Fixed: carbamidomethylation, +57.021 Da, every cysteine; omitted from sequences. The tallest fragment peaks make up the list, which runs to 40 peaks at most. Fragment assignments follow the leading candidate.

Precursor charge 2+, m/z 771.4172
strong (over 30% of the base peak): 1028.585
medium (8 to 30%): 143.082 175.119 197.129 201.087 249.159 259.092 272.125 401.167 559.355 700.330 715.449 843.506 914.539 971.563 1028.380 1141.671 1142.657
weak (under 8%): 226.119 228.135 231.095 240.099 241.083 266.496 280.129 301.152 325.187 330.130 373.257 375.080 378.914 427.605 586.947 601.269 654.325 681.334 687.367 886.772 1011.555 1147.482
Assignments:
175.119 y1
373.257 y3
559.355 y5
715.449 y7
843.506 y8
914.539 y9
971.563 y10
1028.585 y11
1141.671 y12
143.082 b2
272.125 b3
401.167 b4
1011.555 y11-NH3
201.087 int. AE
228.135 int. IGG
241.083 int. EE-H2O
259.092 int. EE
330.130 int. AEE
Interpretation: AAEEIGGAQGVSVVVR (high, 99%)
PTMs: none
Error: -0.7 ppm
Intensity explained: 71%
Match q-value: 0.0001
Protein match: Importin-11 (MMYC01_209008, A0A175VT36)
Species: Madurella mycetomatis
Order not fixed by the main ion series: G10-V11, S12-V13

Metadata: Organism(s): Madurella mycetomatis. Conditions of this sample: strain: MM55; material: mycelia; treatment: iron limitation; time: 7 days; medium: iron-deplete yeast nitrogen base with glucose and glutamine, pH 6.5; extract: SDS lysate, FASP tryptic digest. The protease used was trypsin. The instrument in this experiment was Q Exactive; ions were fragmented by HCD.